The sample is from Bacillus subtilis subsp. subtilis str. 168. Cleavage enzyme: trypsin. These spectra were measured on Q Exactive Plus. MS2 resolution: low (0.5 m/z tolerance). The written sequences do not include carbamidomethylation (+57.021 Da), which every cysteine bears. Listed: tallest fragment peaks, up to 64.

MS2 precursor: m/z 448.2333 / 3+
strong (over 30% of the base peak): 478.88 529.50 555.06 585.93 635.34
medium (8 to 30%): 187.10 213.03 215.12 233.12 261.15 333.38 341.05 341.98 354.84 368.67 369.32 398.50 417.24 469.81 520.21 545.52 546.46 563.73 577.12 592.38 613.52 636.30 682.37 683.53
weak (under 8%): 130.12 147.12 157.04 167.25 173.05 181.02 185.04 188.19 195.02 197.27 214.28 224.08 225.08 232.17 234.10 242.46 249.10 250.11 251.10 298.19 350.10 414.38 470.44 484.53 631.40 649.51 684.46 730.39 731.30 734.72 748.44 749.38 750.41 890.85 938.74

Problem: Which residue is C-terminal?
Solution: That is lysine (K).

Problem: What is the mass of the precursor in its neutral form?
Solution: 1341.678 Da, the result of (m/z minus 1.00728) times 3.

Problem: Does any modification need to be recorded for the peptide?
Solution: No, there is none to report.

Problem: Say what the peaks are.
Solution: 585.93 (y10++), 555.06 (b10++), 529.50 (y9++), 478.88 (y8++), 369.32 (b4-H2O+), 469.81 (y8-H2O++), 354.84 (y6-H2O++), 613.52 (y5+), 414.38 (y7++), 147.12 (y1+), 173.05 (b2+), 730.39 (b7+), 130.12 (y1-NH3+)

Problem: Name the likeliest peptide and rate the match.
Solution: GDLTETIEIHSK
ID confidence: secure

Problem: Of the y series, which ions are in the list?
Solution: y1, y5, y7, y8, y9 and y10.